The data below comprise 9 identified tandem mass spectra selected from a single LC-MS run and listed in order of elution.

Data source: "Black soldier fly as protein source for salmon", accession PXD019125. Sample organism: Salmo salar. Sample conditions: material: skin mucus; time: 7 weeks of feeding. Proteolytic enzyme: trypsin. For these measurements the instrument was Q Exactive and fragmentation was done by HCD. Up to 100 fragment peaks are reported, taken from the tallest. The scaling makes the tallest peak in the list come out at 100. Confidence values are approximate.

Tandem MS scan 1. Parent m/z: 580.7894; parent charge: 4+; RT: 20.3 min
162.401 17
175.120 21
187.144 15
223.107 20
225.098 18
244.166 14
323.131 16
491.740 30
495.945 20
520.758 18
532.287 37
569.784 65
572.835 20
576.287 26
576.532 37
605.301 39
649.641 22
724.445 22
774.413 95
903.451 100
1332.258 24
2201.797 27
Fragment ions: y1+ +R 175.12; y4+ +QQT 532.29; y6+ +EL 774.41; y7+ +E 903.45; y8++ +H 520.76; b2+ +HS 225.10; b9++ 491.74; b11++ +VG 569.78; b12++ +A 605.30; precursor-H2O++++ 576.29; precursor-NH3++++ 576.53
Ranking:
#1 HSADRNSTLVGAAHEELQQTR: fairly high

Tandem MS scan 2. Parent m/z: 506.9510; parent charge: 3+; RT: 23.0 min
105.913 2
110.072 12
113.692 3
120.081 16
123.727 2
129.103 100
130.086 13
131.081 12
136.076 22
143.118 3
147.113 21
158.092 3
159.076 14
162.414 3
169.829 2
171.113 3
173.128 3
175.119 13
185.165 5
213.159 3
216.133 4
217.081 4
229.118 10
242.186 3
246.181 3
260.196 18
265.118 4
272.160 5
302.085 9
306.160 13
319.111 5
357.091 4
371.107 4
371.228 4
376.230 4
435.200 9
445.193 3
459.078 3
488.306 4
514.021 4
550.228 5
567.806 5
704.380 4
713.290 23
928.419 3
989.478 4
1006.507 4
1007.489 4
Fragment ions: y1+ +K 147.11; y2+ +L 260.20; y4+ +VE 488.31; y6+ +SE 704.38; y10+ 1006.51; y11++ +K 567.81; b2+ +TG 159.08; b3+ +L 272.16; y1-H2O+ 129.10; y1-NH3+ 130.09; y2-H2O+ 242.19; y3-H2O+ 371.23; y10-NH3+ 989.48; a2+ 131.08; int SEVE 445.19
Ranking:
#1 TGLIKGSGTSEVELK: high

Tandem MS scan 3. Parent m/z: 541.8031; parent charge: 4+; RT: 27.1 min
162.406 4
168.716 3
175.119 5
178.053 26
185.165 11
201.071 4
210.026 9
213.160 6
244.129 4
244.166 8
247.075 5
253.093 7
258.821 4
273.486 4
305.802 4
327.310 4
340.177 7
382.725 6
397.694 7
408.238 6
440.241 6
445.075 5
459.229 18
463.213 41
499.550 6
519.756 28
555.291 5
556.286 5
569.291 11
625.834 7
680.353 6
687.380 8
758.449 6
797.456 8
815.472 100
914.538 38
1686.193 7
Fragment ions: y2+ +PK 244.17; y7+ 758.45; y8+ +G 815.47; y8++ 408.24; y9+ +V 914.54; b2+ +MD 247.08; b8++ 463.21; b9++ +I 519.76; b10++ +V 569.29; b11++ +L 625.83; y8-H2O+ 797.46; int IV-CO 185.17; int IV 213.16; int DK 244.13; int HD 253.09
Ranking:
#1 MDKAQVHDIVLVGGSTRIPK: fairly high

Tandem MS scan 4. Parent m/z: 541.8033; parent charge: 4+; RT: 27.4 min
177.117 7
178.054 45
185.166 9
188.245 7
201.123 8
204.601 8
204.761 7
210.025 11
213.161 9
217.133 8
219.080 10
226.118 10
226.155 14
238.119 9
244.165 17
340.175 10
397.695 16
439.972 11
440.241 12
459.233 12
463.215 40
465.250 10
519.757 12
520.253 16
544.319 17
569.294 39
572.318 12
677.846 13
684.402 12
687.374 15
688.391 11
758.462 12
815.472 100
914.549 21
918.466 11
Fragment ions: y2+ +PK 244.17; y7+ 758.46; y8+ +G 815.47; y9+ +V 914.55; b8++ 463.22; b9++ +I 519.76; b10++ +V 569.29; y2-H2O+ 226.16; y6-NH3+ 684.40; a2+ 219.08; int IV-CO 185.17; int IV 213.16; int VHDI 465.25
Ranking:
#1 MDKAQVHDIVLVGGSTRIPK: fairly high

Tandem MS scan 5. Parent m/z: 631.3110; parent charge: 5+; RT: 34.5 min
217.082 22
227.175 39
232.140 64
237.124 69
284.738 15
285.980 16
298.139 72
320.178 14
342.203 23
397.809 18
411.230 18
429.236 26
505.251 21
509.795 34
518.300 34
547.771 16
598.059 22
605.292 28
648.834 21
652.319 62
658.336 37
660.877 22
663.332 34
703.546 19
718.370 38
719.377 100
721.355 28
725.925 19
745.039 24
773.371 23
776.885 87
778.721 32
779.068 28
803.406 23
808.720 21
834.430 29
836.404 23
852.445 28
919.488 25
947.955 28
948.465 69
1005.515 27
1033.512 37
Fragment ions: y2+ +GR 232.14; y9++ 518.30; y13++ 719.38; y14++ +D 776.89; y17++ +NEV 947.96; b5+ 505.25; b6+ +F 652.32; b8+ +VT 852.45; b8-H2O+ 834.43
Ranking:
#1 SRGFGFVTYSGVNEVDAAMEARPHKVDGR: fairly high

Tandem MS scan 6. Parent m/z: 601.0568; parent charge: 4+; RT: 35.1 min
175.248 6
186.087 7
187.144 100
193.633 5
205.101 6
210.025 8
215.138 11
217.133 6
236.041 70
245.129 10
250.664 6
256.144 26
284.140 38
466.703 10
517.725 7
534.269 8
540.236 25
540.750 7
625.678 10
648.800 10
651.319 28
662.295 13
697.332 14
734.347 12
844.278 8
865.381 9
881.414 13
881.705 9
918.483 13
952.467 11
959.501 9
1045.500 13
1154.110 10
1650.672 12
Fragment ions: y4+ 534.27; y6+ +AE 734.35; y7+ +M 865.38; y16++ 952.47; y17++ +W 1045.50; y17+++ 697.33; b2+ +TI 215.14; a2+ 187.14
Ranking:
#1 TIPWLENRAPEKTMAEMQQK: fairly high

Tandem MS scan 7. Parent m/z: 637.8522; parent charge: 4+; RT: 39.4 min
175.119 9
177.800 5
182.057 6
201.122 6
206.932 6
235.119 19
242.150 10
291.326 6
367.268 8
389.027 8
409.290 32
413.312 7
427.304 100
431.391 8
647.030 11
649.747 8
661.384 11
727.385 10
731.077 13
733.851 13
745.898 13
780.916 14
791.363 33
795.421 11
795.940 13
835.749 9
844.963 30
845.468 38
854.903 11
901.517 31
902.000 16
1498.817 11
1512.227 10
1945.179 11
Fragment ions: y5+ 661.38; y13++ 745.90; y14++ +V 795.42; y15++ +V 844.96; y16++ +I 901.52; y17+++ +H 647.03; b2+ +LQ 242.15; y15++ 13C 845.47
Ranking:
#1 LQAEAPHIVVGTPGRVFDMLNRK: fairly high

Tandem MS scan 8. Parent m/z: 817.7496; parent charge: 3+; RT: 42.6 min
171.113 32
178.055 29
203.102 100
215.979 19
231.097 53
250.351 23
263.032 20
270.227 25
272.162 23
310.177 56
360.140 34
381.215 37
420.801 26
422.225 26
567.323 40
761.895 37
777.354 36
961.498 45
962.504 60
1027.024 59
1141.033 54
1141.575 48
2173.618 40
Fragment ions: y2+ +YK 310.18; y3+ +A 381.22; y5+ +SV 567.32; y13++ 761.90; y17++ 961.50; b2+ +AV 171.11; b3+ +T 272.16; b19-H2O++ 1027.02; int TEE 360.14
Ranking:
#1 AVTEEGTQLSNEERNLLSVAYK: fairly high

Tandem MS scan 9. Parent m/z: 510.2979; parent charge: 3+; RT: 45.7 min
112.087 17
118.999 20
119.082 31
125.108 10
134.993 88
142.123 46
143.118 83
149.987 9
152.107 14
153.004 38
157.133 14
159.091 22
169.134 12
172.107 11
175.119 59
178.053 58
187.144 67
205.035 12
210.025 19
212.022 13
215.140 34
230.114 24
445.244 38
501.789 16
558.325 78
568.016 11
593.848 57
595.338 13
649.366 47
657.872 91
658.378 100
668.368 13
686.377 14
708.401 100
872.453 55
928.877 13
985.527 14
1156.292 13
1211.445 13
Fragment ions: y1+ +R 175.12; y6++ 445.24; y7++ +L 501.79; y8++ +L 558.33; y9++ +A 593.85; y10++ +Q 657.87; y11++ +T 708.40; b2+ +LT 215.14; y5-NH3+ 686.38; y6-NH3+ 872.45; y7-NH3+ 985.53; y10-NH3++ 649.37; a2+ 187.14; int TQ 230.11; imm. R-NH3 112.09; imm. W 159.09; y10++ 13C 658.38
Ranking:
#1 LTQALLWQLMRR: high